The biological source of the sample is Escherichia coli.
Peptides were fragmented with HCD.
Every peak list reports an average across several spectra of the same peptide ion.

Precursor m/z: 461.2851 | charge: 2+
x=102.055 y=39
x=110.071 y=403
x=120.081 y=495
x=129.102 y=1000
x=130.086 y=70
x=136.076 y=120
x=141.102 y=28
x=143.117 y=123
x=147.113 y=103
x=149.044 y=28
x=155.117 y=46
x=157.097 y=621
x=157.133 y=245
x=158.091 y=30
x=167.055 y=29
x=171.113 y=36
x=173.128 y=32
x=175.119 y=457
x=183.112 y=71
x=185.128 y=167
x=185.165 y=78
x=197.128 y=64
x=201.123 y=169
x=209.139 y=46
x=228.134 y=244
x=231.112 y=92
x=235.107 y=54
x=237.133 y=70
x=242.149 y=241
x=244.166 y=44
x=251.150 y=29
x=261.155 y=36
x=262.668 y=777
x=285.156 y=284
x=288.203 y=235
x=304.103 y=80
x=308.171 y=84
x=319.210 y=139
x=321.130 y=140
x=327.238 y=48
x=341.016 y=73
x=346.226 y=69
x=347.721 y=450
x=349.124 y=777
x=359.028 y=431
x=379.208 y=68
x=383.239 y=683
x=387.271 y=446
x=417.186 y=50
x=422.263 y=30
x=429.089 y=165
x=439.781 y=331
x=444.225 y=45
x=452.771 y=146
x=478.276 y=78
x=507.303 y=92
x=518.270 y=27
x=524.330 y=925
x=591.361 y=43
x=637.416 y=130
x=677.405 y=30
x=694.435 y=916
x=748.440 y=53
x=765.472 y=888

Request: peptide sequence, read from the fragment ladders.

The precursor's neutral mass is 920.556 Da, given m/z 461.2851 and charge 2+.

The y series goes from the C-terminus, and its starting value is water plus a proton (19.018):
y1 175.119: +156.101 = R
y2 288.203: +113.084 = L/I
y3 387.271: +99.068 = V
y4 524.330: +137.059 = H
y5 637.416: +113.086 = L/I
y6 694.435: +57.019 = G
y7 765.472: +71.037 = A
From the end of the y ladder to the whole peptide (MH+): 156.09 = possibly R, or G + V (order not shown)

b ions, from the N-terminus, starting at a proton (1.007):
b(n) 157.097: +156.090 = possibly R, or G + V (order not shown)
b(n) 228.134: +71.037 = A
b(n) 285.156: +57.022 = G

What the steps support is <gap 156.090>AGLHVLR; they leave the rest open. L = Leu or Ile.

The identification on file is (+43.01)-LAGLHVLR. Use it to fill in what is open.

(+43.01)-L accounts for the 156.090 gap (calc. 156.090).
Peptide mass: 920.556 Da (calculated).

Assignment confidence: very high, 99%
Peak assignments: 110.07 -> imm(H) | 129.10 -> a(1) | 143.12 -> internal GL-CO | 157.10 -> b(1) | 158.09 -> y(1)-NH3 | 171.11 -> internal GL | 175.12 -> y(1) | 209.14 -> internal HV-CO | 228.13 -> b(2) | 237.13 -> internal HV | 242.15 -> internal AGL | 251.15 -> internal LH | 262.67 -> y(4)++ | 285.16 -> b(3) | 288.20 -> y(2) | 308.17 -> internal GLH | 319.21 -> y(5)++ | 347.72 -> y(6)++ | 379.21 -> internal AGLH | 383.24 -> y(7)++ | 387.27 -> y(3) | 452.77 -> prec-NH3++ | 507.30 -> y(4)-NH3 | 524.33 -> y(4) | 637.42 -> y(5) | 677.41 -> y(6)-NH3 | 694.44 -> y(6) | 748.44 -> y(7)-NH3 | 765.47 -> y(7)